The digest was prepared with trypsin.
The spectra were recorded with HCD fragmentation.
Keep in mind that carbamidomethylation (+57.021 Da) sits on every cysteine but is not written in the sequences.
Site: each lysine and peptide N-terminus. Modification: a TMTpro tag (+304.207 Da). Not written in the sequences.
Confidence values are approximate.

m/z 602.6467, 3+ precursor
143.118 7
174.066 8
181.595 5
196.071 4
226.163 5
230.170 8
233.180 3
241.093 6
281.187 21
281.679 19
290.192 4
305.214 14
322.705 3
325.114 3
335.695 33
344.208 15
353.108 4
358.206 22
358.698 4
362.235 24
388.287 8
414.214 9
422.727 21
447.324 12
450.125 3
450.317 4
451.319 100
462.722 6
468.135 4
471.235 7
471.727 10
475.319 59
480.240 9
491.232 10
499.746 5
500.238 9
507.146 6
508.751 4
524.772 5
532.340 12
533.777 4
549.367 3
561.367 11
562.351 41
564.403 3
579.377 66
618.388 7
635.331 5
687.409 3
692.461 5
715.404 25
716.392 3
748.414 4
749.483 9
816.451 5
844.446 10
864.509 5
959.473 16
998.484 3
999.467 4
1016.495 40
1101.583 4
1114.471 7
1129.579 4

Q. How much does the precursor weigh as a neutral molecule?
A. The neutral mass is 1804.918 Da, from (m/z − 1.00728) × 3.

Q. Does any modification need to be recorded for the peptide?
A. Yes, the peptide has phosphorylation on S4.

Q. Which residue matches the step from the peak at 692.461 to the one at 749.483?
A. The residue mass of glycine (G) is 57.021, which matches the gap of 57.022.

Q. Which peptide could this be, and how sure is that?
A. GLGS[Phospho]NEDGLQK [very strong]

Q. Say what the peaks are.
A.
  226.163 y(1) 2+
  281.679 y(2)-NH3 2+
  290.192 y(2) 2+
  305.214 intact tag
  362.235 b(1)
  447.324 a(2)
  451.319 y(1)
  475.319 b(2)
  532.340 b(3)
  561.367 y(2)-H2O
  562.351 y(2)-NH3
  579.377 y(2)
  692.461 y(3)
  715.404 b(5)-H3PO4
  749.483 y(4)
  844.446 b(6)-H3PO4
  864.509 y(5)
  959.473 b(7)-H3PO4
  1016.495 b(8)-H3PO4
  1114.471 b(8)
  1129.579 b(9)-H3PO4

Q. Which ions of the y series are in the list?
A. y1, y2, y3, y4 and y5.

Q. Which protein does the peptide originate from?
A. E3 ubiquitin-protein ligase TRIM47 (Trim47, Q8C0E3), residues 390 to 400.